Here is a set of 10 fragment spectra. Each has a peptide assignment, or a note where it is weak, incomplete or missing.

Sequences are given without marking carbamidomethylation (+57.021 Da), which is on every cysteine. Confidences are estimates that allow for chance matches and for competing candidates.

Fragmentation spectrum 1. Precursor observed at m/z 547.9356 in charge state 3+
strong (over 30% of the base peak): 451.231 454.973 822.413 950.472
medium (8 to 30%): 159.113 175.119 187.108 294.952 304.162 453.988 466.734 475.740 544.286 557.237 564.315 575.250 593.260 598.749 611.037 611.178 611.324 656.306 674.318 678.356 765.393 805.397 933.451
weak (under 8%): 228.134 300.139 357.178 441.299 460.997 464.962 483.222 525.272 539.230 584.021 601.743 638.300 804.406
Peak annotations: 159.113 = a2, 175.119 = y1, 187.108 = b2, 228.134 = int. VQ, 300.139 = b3-H2O, 304.162 = y2, 451.231 = y3, 466.734 = y8-H2O++, 475.740 = y8++, 525.272 = y9++, 564.315 = y4, 575.250 = b6-H2O, 593.260 = b6, 674.318 = b7-H2O, 678.356 = y5, 765.393 = y6, 804.406 = y7-H2O, 822.413 = y7, 933.451 = y8-NH3, 950.472 = y8
Sequence: VSMSSTVQGSNIFER (0.99)
PTMs: none
Monoisotopic mass: 1640.7828 Da
Share of listed intensity explained: 67%

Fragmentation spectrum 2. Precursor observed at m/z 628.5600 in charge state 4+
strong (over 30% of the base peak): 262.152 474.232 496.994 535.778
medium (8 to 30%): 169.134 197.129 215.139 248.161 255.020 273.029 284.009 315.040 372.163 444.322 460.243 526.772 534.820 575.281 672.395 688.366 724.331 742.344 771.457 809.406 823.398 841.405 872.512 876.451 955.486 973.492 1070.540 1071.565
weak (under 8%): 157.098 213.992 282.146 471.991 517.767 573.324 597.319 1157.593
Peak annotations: 215.139 = a2, 262.152 = y2, 282.146 = b3-H2O, 474.232 = y4, 526.772 = y10-H2O++, 535.778 = y10++, 575.281 = y5, 688.366 = y6, 724.331 = b9-H2O, 742.344 = b9, 823.398 = b10-H2O, 841.405 = b10, 876.451 = y8, 955.486 = y9-H2O, 973.492 = y9, 1070.540 = y10, 1157.593 = y11
Sequence: EIGGGEAGAVIGGSAGASPPSTLTPDSR (0.90)
PTMs: none
Monoisotopic mass: 2510.2249 Da
Share of listed intensity explained: 54%

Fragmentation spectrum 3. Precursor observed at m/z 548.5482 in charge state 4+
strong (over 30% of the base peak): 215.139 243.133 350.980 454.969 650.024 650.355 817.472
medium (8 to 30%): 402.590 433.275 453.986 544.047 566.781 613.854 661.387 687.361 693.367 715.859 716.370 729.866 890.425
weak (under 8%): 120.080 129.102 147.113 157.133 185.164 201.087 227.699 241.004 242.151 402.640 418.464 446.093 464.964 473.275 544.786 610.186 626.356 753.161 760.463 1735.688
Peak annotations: 129.102 = y1-H2O, 147.113 = y1, 201.087 = int. EA, 215.139 = a2, 242.151 = int. IQ, 243.133 = b2, 433.275 = y4, 473.275 = y9++, 544.047 = p-NH3++++, 566.781 = b11++, 613.854 = y12++, 650.024 = y19+++, 650.355 = y19+++ M+1, 661.387 = y6, 687.361 = b13++, 715.859 = b14++, 760.463 = y7, 817.472 = y8
Sequence: LEAELAAHEPAIQGVLDTGKK as its M+1 isotope (0.90)
PTMs: none
Monoisotopic mass: 2189.1692 Da
Share of listed intensity explained: 62%

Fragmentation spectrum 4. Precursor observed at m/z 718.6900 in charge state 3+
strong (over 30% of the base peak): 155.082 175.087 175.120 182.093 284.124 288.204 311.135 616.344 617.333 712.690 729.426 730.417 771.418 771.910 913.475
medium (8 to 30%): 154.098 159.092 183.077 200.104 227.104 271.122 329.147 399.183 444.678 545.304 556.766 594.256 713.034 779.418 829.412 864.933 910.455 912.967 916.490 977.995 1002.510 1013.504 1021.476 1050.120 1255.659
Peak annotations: 159.092 = immonium W, 175.120 = y1, 182.093 = b2-H2O, 183.077 = b2-NH3, 200.104 = b2, 227.104 = int. EP, 284.124 = int. PAD, 288.204 = y2, 311.135 = b3-H2O, 329.147 = b3, 594.256 = b6-H2O, 617.333 = y5, 712.690 = p-H2O+++, 730.417 = y6, 771.910 = y12++, 829.412 = y13++, 864.933 = y14++, 913.475 = y15++, 916.490 = y7, 977.995 = y16++, 1013.504 = y17++, 1255.659 = y10
Sequence: QAEPADMRPEIWIAQ(+0.98)ELR (0.90)
PTMs: deamidation on Q15
Monoisotopic mass: 2153.0575 Da
Share of listed intensity explained: 64%

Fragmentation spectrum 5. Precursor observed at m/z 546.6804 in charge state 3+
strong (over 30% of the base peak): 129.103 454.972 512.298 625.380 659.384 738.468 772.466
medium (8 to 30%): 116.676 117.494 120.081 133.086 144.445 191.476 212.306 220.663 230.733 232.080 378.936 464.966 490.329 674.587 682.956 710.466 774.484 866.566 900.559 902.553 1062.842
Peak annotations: 490.329 = b9++, 512.298 = b5, 625.380 = b6, 659.384 = y6, 738.468 = b7, 772.466 = y7, 866.566 = b8, 900.559 = y8
Sequence: RGNLALLKLLLNSGR (0.90)
PTMs: none
Monoisotopic mass: 1637.0101 Da
Share of listed intensity explained: 50%

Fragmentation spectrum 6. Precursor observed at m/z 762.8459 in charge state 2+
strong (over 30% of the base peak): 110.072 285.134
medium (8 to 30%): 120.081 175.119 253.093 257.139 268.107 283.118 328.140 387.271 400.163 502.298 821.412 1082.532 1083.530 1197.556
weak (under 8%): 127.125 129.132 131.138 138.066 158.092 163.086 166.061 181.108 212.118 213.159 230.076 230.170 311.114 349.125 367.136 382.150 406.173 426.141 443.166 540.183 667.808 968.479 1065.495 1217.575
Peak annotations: 110.072 = immonium H, 120.081 = immonium F, 158.092 = y1-NH3, 163.086 = a1, 175.119 = y1, 213.159 = int. LV, 230.076 = int. DN, 253.093 = int. HD, 328.140 = b2, 367.136 = int. HDN, 387.271 = y3, 443.166 = b3, 502.298 = y4, 540.183 = b4-NH3, 667.808 = y11++, 821.412 = y7, 968.479 = y8, 1065.495 = y9-NH3, 1082.532 = y9, 1083.530 = y9 M+1, 1197.556 = y10
Sequence: (+43.01)-FHDNFGFDDLVR (0.99)
PTMs: carbamylation on the N-terminus
Monoisotopic mass: 1523.6793 Da
Share of listed intensity explained: 70%

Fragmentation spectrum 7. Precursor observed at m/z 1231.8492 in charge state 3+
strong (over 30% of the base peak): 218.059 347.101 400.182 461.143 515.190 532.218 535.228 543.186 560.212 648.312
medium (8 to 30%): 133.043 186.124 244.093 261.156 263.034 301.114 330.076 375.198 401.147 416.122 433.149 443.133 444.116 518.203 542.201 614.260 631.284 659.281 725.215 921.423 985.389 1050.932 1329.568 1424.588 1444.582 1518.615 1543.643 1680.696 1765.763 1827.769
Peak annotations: 133.043 = a1, 218.059 = b2, 244.093 = int. EN, 261.156 = y2, 301.114 = int. GEN, 347.101 = b3, 375.198 = y3, 400.182 = int. GENV, 433.149 = a4, 443.133 = b4-H2O, 444.116 = b4-NH3, 461.143 = b4, 518.203 = y4-NH3, 532.218 = a5, 535.228 = y4, 542.201 = b5-H2O, 543.186 = b5-NH3, 560.212 = b5, 631.284 = y5-NH3, 648.312 = y5, 659.281 = b6, 921.423 = y7, 985.389 = b10-H2O, 1329.568 = y10, 1424.588 = y24++, 1444.582 = y11, 1543.643 = y12, 1680.696 = y13, 1827.769 = y14
Sequence: CGENVVGEGTGCTAMDQVFHVDCFTCIICNNK as its M+1 isotope (0.90)
PTMs: only the fixed ones
Monoisotopic mass: 3691.5292 Da
Share of listed intensity explained: 80%

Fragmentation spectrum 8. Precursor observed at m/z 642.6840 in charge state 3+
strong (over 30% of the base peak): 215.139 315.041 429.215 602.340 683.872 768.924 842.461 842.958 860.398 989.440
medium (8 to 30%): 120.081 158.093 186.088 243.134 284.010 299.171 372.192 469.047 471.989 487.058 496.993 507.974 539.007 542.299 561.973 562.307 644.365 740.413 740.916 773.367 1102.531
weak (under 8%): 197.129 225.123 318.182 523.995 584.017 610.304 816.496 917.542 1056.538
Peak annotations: 120.081 = immonium F, 158.093 = int. GQ-CO, 186.088 = int. GQ, 215.139 = a2, 225.123 = b2-H2O, 243.134 = b2, 318.182 = int. IFG, 372.192 = b3-H2O, 429.215 = b4-H2O, 542.299 = b5-H2O, 561.973 = y16+++, 562.307 = y16+++ M+1, 602.340 = y12++, 683.872 = y13++, 740.413 = y14++, 740.916 = y14++ M+1, 768.924 = y15++, 816.496 = y8, 842.461 = y16++, 842.958 = y16++ M+1, 917.542 = y9
Sequence: EIFGLYGQTTGKGNVTLK (0.90)
PTMs: none
Monoisotopic mass: 1925.0258 Da
Share of listed intensity explained: 69%

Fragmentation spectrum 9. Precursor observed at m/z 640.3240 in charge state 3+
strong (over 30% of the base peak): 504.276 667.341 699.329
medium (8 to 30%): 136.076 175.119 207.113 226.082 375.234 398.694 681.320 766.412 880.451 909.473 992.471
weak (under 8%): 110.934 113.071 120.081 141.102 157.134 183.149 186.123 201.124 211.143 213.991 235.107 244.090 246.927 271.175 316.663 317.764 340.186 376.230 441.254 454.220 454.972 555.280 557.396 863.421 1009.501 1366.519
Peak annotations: 136.076 = immonium Y, 175.119 = y1, 183.149 = int. PL-CO, 201.124 = int. SI, 211.143 = int. PL, 226.082 = int. EN-H2O, 244.090 = int. EN, 271.175 = y2-NH3, 340.186 = int. PLE, 375.234 = y3, 504.276 = y4, 667.341 = y5, 766.412 = y6, 863.421 = y7-NH3, 880.451 = y7, 992.471 = y8-NH3, 1009.501 = y8
Sequence: (+42.01)-ALDVDSGPLENVYESIR (0.90)
PTMs: acetylation on the N-terminus
Monoisotopic mass: 1917.9320 Da
Share of listed intensity explained: 53%

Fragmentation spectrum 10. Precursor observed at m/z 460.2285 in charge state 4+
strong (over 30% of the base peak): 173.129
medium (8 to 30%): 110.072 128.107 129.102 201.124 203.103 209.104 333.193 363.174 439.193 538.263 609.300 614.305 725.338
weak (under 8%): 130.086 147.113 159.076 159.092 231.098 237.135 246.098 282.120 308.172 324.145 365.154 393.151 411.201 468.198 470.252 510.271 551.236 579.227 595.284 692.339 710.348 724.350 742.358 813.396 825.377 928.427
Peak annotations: 110.072 = immonium H, 129.102 = y1-H2O, 130.086 = y1-NH3, 147.113 = y1, 159.092 = immonium W, 173.129 = a2, 201.124 = b2, 203.103 = int. TE-CO, 209.104 = int. AH, 231.098 = int. TE, 237.135 = int. HV, 282.120 = int. GSH, 308.172 = int. AHV, 324.145 = int. HW, 333.193 = y2, 363.174 = y6-NH3++, 439.193 = int. TEAH, 468.198 = int. GSHW, 470.252 = y3, 614.305 = y5, 724.350 = y6-H2O, 725.338 = y6-NH3, 742.358 = y6, 813.396 = y7, 928.427 = y8
Sequence: TVTEAHVATN(+0.98)AQGSHWK (0.60); or TVTEAHVATNAQGSHWK as its M+1 isotope (0.30)

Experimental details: The sample was sourced from Homo sapiens. The digestion used trypsin. MS2 fragmentation method: HCD.